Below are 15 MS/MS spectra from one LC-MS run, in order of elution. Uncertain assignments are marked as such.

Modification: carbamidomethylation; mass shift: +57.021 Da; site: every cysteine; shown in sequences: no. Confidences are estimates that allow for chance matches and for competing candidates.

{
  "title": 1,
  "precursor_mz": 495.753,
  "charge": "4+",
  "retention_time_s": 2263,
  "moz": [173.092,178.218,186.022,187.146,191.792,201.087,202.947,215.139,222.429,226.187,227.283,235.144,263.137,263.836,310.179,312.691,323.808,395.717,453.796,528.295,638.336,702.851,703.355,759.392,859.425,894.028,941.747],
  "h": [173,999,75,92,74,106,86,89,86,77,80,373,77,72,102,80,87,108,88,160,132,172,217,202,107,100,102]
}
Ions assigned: 235.14 -> a2 | 703.36 -> y10²⁺ M+1 | 759.39 -> y11²⁺ | 702.85 -> y10²⁺ | 638.34 -> y9²⁺ | 859.43 -> y13²⁺ | 263.14 -> b2
Matches:
1. YVAEIEK[+114.0429]EKEENEKK, probability 0.45
2. YVAEIEKEKEENEK[+114.0429]K, probability 0.20
3. YVAEIEKEK[+114.0429]EENEKK, probability 0.20
Positional isomers that this scan does not fully resolve.

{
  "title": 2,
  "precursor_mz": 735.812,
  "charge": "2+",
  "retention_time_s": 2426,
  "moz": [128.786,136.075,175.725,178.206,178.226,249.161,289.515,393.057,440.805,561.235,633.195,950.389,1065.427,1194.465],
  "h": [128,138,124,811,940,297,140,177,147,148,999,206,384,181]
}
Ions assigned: 1065.43 -> y8 | 249.16 -> a2 | 950.39 -> y7 | 1194.47 -> y9 | 136.08 -> imm Y
Matches:
1. IYEDGDDDMK[+114.0429]R, probability 0.90
PTMs: a diglycine remnant of ubiquitin on K10 | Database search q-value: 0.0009 | Order taken from the database: I1-Y2, G5-R11

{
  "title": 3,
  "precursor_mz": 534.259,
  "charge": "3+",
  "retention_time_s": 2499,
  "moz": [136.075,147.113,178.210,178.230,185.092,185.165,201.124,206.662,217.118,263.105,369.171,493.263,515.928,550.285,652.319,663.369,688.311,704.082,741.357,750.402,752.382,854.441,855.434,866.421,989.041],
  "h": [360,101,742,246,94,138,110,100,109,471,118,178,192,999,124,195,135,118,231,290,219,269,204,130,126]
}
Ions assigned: 550.29 -> y6 | 136.08 -> imm Y | 750.40 -> y8 | 663.37 -> y7 | 493.26 -> y5 | 688.31 -> b5 | 147.11 -> y1
Matches:
1. MGQK[+114.0429]EYSIGTGSTK, probability 0.90
PTMs: a diglycine remnant of ubiquitin on K4 | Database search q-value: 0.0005 | Order taken from the database: M1-E5, T10-T13

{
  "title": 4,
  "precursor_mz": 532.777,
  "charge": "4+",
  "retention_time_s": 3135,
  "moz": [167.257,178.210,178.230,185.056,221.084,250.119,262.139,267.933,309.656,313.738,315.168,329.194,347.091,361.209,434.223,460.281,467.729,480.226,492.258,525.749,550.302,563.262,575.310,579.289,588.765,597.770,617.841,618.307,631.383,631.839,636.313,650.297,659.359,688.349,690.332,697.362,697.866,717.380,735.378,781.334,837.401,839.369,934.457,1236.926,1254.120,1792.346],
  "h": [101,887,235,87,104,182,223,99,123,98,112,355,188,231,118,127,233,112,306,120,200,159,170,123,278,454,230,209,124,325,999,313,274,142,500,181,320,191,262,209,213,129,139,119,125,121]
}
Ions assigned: 636.31 -> y6 | 329.19 -> y3 | 631.84 -> b10²⁺ | 492.26 -> y4 | 735.38 -> y7 | 618.31 -> y6-H2O | 550.30 -> b9²⁺ | 697.36 -> b11²⁺ | 688.35 -> b11-H2O²⁺ | 309.66 -> y6-H2O²⁺ | 579.29 -> y5
Matches:
1. K[+114.0429]GVKIDKTDYMVGSYGPR, probability 0.45
2. KGVKIDK[+114.0429]TDYMVGSYGPR, probability 0.30
3. KGVK[+114.0429]IDKTDYMVGSYGPR, probability 0.10
Positional isomers that this scan does not fully resolve.

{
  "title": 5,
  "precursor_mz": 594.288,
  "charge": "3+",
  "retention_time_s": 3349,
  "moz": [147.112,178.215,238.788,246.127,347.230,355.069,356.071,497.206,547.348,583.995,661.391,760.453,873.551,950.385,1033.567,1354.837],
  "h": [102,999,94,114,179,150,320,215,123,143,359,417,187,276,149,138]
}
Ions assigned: 760.45 -> y7 | 661.39 -> y6 | 873.55 -> y8 | 347.23 -> y3 | 1033.57 -> y9 | 547.35 -> y5 | 147.11 -> y1
Matches:
1. CCQGK[+114.0429]CIVNSISLK, probability 0.99
PTMs: a diglycine remnant of ubiquitin on K5 | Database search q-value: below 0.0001 | Order taken from the database: C1-K5, S10-I11, S12-L13

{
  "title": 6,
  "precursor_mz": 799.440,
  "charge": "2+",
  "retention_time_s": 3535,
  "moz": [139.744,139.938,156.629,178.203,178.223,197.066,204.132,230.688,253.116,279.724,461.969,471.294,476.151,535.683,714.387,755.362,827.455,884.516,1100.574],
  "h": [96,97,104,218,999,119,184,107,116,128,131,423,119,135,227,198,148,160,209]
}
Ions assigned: 471.29 -> y5 | 714.39 -> y8 | 1100.57 -> y11 | 204.13 -> y2 | 884.52 -> b7 | 827.46 -> y9
Matches:
1. LAAK[+114.0429]CILAGDPAVGK, probability 0.90
PTMs: a diglycine remnant of ubiquitin on K4 | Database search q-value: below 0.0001 | Order taken from the database: L1-K4, C5-I6, A8-D10, P11-V13, G14-K15

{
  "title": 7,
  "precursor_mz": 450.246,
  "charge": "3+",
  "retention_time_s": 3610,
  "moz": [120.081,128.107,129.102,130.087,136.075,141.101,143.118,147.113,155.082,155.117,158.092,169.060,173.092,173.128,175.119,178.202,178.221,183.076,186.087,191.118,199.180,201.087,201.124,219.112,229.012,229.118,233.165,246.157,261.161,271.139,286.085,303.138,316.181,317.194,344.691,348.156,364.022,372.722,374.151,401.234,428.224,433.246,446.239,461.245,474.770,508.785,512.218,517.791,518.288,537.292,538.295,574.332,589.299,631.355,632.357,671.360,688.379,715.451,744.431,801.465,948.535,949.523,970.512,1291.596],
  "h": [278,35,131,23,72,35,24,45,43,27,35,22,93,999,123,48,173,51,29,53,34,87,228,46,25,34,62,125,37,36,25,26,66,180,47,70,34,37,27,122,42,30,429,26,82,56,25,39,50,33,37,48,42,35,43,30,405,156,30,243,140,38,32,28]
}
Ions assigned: 173.13 -> a2 | 446.24 -> y4 | 688.38 -> y5 | 120.08 -> imm F | 801.47 -> y6 | 201.12 -> b2 | 317.19 -> y3 | 948.54 -> y7 | 246.16 -> y2 | 175.12 -> y1 | 401.23 -> y6²⁺ | 173.09 -> internal-EA-CO | 201.09 -> internal-EA | 474.77 -> y7²⁺ | 348.16 -> internal-EAF | 233.17 -> internal-FL-CO | 191.12 -> internal-AF-CO | 183.08 -> internal-EA-H2O | 344.69 -> y5²⁺ | 219.11 -> internal-AF | 428.22 -> y4-H2O | 261.16 -> internal-FL | 158.09 -> y1-NH3 | 229.12 -> internal-VE | 671.36 -> y5-NH3
Matches:
1. TVEAFLK[+114.0429]EAAR, probability 0.99
PTMs: a diglycine remnant of ubiquitin on K7 | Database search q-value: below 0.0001 | Order taken from the database: T1-V2, E3-A4

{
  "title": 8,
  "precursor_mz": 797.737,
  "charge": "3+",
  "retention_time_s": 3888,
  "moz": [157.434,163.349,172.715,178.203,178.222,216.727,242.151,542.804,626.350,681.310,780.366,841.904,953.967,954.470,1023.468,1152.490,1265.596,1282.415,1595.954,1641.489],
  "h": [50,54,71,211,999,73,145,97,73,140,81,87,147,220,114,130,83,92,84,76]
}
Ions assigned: 242.15 -> b2 | 681.31 -> y5 | 1152.49 -> y9 | 1023.47 -> y8 | 1265.60 -> y10 | 780.37 -> y6
Matches:
1. LQLK[+114.0429]QTQTALENEVYCNPK, probability 0.90
PTMs: a diglycine remnant of ubiquitin on K4 | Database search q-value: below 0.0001 | Order taken from the database: L1-Q2, L3-A9, N12-E13, Y15-K19

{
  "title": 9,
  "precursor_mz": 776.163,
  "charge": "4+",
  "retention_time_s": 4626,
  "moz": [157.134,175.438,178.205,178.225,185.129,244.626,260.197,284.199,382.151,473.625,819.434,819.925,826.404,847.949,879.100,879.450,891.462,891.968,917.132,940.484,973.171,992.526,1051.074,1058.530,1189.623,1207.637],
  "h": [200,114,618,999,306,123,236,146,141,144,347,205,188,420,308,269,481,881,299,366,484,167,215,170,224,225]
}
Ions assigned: 891.97 -> y15²⁺ M+1 | 973.17 -> y26³⁺ | 891.46 -> y15²⁺ | 847.95 -> y14²⁺ | 819.43 -> y13²⁺ | 185.13 -> b2 | 260.20 -> y2 | 1207.64 -> b12 | 1189.62 -> b12-H2O | 157.13 -> a2 | 284.20 -> b3
Matches:
1. ALVAIGTHDLDTLSGPFTYTAK[+114.0429]RPSDIK, probability 0.90
PTMs: a diglycine remnant of ubiquitin on K22 | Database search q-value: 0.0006 | Order taken from the database: A1-L2, A4-T12, P16-D26, I27-K28

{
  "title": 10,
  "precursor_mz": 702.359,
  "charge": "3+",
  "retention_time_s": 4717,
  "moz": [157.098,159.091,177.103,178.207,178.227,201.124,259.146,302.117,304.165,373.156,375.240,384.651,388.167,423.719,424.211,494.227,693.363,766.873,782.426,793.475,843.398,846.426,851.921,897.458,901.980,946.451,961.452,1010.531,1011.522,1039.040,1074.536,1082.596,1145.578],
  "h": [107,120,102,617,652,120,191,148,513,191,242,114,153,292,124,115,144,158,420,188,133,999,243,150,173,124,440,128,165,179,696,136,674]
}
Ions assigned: 846.43 -> y6 | 1074.54 -> y8 | 1145.58 -> y9 | 304.17 -> b3 | 961.45 -> y7 | 782.43 -> y6-CH4SO | 423.72 -> y6²⁺ | 851.92 -> y14²⁺ | 766.87 -> y12²⁺ | 897.46 -> y7-CH4SO | 159.09 -> imm W | 201.12 -> internal-IS | 157.10 -> b2
Matches:
1. VGFVGISNWALDPAK[+114.0429]M[+15.9949]NR, probability 0.90
PTMs: a diglycine remnant of ubiquitin on K15 and oxidation on M16 | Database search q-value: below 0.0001 | Order taken from the database: V1-G2, G5-I6, S7-W9, P13-R18

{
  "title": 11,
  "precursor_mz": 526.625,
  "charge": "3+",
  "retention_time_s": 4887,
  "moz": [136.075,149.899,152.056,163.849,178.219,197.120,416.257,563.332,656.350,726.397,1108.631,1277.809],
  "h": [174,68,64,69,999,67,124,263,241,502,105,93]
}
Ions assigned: 726.40 -> y5 | 563.33 -> y4 | 656.35 -> b4 | 136.08 -> imm Y | 416.26 -> y3
Matches:
1. K[+114.0429]WNLPVYFQIR, probability 0.90
PTMs: a diglycine remnant of ubiquitin on K1 | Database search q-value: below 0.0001 | Order taken from the database: K1-L4, P5-V6, Q9-R11

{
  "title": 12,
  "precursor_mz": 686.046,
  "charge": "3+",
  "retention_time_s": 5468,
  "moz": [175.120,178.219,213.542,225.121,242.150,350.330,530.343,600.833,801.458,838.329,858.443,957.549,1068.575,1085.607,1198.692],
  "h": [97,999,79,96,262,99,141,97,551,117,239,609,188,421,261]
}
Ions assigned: 957.55 -> y8 | 801.46 -> y6 | 1085.61 -> y9 | 242.15 -> b2 | 1198.69 -> y10 | 858.44 -> b8 | 1068.58 -> y9-NH3 | 530.34 -> y3 | 175.12 -> y1 | 225.12 -> b2-NH3
Matches:
1. LQGSVMELLQGVDGVIK[+114.0429]R, probability 0.90
PTMs: a diglycine remnant of ubiquitin on K17 | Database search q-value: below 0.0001 | Order taken from the database: L1-Q2, G3-L8, G11-V12, D13-V15, I16-K17

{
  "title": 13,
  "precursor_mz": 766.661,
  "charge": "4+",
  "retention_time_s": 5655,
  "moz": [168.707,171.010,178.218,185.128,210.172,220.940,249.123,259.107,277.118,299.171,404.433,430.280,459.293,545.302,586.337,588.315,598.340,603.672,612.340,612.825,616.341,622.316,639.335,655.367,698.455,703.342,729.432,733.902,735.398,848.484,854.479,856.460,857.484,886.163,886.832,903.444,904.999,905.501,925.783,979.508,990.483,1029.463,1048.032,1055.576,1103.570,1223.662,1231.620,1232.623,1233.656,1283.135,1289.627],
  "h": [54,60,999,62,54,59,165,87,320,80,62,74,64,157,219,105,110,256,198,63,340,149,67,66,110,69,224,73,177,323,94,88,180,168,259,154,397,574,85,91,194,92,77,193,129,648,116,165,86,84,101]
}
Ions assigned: 1223.66 -> y11 | 905.50 -> y15²⁺ M+1 | 905.00 -> y15²⁺ | 277.12 -> b2 | 603.67 -> y15³⁺ | 586.34 -> internal-PFVK[+114.0429] | 612.34 -> y11²⁺ | 1055.58 -> y9 | 886.16 -> y23³⁺ | 249.12 -> a2 | 622.32 -> internal-PPGLQE | 1029.46 -> b9 | 856.46 -> y14²⁺ | 259.11 -> b2-H2O | 299.17 -> internal-GLQ | 459.29 -> y4
Matches:
1. EFMPPGLQELIPFVK[+114.0429]PAPIEQEPSKK, probability 0.90
PTMs: a diglycine remnant of ubiquitin on K15 | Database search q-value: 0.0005 | Order taken from the database: E1-F2, P4-E9, F13-K15, P16-A17, P18-E22, P23-K26

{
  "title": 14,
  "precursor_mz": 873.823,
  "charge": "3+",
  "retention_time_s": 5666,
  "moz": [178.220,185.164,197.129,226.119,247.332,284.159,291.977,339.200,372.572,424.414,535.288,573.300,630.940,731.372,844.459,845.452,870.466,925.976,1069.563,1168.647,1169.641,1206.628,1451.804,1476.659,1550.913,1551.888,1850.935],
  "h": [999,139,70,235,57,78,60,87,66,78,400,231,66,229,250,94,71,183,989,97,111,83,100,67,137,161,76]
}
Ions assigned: 1069.56 -> y10 | 535.29 -> y10²⁺ | 844.46 -> y8 | 226.12 -> internal-PQ | 573.30 -> y5 | 731.37 -> y7 | 185.16 -> a2 | 1550.91 -> b13 | 1169.64 -> y11 M+1 | 1451.80 -> b12 | 1168.65 -> y11 | 284.16 -> internal-SPV | 197.13 -> internal-PV
Matches:
1. VLELMNK[+114.0429]LLSPVVPQISAPQSNK, probability 0.60

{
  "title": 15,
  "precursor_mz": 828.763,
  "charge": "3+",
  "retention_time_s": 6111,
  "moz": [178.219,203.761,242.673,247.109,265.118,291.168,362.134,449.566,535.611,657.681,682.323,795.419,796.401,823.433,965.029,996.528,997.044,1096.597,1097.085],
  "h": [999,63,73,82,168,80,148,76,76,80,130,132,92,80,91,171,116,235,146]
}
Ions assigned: 1096.60 -> y18²⁺ | 996.53 -> y16²⁺ | 265.12 -> a2 | 362.13 -> b3-H2O | 795.42 -> y7 | 682.32 -> y6 | 291.17 -> y3
Matches:
1. EYSLEEVKELLNK[+114.0429]LM[+15.9949]LMSGK, probability 0.50
2. EYSLEEVK[+114.0429]ELLNKLMLM[+15.9949]SGK, probability 0.30
3. EYSLEEVK[+114.0429]ELLNKLM[+15.9949]LMSGK, probability 0.10
Positional isomers that this scan does not fully resolve.

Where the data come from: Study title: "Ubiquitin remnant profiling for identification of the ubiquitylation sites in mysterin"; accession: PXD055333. The biological source of the sample is Homo sapiens. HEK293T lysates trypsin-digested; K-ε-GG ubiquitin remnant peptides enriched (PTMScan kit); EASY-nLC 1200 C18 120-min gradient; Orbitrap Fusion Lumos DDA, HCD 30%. The protein sample was treated with trypsin for digestion. The mass spectrometer used was Orbitrap Fusion Lumos, with HCD as the fragmentation method.